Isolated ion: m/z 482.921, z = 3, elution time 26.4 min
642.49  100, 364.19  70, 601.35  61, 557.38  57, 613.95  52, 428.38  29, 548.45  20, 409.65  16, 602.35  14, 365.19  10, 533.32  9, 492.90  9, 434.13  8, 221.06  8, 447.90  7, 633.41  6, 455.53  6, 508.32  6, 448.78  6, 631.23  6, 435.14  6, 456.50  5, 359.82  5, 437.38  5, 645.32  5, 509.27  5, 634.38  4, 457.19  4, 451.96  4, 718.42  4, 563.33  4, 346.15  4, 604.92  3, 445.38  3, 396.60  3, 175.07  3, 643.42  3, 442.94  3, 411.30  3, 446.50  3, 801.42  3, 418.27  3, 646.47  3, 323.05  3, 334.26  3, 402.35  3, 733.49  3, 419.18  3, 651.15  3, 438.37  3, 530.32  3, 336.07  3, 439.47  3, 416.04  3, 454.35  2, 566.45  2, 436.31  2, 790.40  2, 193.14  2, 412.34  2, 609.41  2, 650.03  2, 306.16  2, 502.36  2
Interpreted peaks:
175.07: y1
221.06: b2
334.26: b3
409.65: y10+++
428.38: y7++
434.13: y3
492.90: y8++
533.32: y4
548.45: y9-H2O++
557.38: y9++
613.95: y10++
642.49: y11++
718.42: y6
Peptide: YGIEEHGKVKMR
Assignment confidence: very strong, 99%
Modifications: none
Calculated monoisotopic mass: 1445.7449 Da
Explained intensity: 50%
Bond coverage: 9 of 11

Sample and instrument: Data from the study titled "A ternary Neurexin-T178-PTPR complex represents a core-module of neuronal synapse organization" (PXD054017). Organisms in this study: Mus musculus and Rattus norvegicus. Digested with trypsin. Tandem mass spectra were obtained by CID. Low-resolution MS/MS; allow 0.5 m/z on fragment masses.